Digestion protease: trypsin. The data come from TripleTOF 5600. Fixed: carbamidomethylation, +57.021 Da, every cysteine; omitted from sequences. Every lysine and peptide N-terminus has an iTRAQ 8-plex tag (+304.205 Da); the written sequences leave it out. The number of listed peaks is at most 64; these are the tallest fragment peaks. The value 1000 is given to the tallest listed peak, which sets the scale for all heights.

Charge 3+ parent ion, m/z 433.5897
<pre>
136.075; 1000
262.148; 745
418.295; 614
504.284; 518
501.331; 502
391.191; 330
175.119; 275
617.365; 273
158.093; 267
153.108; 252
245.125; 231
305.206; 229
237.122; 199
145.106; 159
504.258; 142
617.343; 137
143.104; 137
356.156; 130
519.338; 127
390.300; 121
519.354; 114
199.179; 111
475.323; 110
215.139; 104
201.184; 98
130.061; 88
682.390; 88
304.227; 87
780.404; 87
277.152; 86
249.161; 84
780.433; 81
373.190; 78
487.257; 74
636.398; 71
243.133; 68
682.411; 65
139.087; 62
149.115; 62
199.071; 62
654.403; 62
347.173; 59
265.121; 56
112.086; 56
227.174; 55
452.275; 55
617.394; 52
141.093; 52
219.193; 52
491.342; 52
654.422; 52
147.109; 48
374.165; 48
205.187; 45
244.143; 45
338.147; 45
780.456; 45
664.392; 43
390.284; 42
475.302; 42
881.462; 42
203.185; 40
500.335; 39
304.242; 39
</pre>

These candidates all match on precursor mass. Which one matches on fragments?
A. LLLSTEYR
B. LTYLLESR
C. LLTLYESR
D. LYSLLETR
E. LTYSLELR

Selected: B, LTYLLESR. Tally of matched b and y ions: 3 for A, 10 for B, 5 for C, 3 for D and 7 for E.

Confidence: 99%
Peak annotations:
imm R-NH3	112.086
imm Y	136.075
y1-NH3+	158.093
y1+	175.119
internal-LL-CO	199.179
internal-LE-CO	215.139
internal-LL	227.174
internal-LE	243.133
y2-H2O+	244.143
y2-NH3+	245.125
internal-YL-CO	249.161
y2+	262.148
internal-YL	277.152
y3-H2O+	373.190
y3-NH3+	374.165
a1+	390.300
y3+	391.191
b1+	418.295
y4-NH3+	487.257
a2+	491.342
b2-H2O+	501.331
y4+	504.284
b2+	519.338
y5+	617.365
a3+	654.422
b3-H2O+	664.392
b3+	682.411
y6+	780.433
y7+	881.462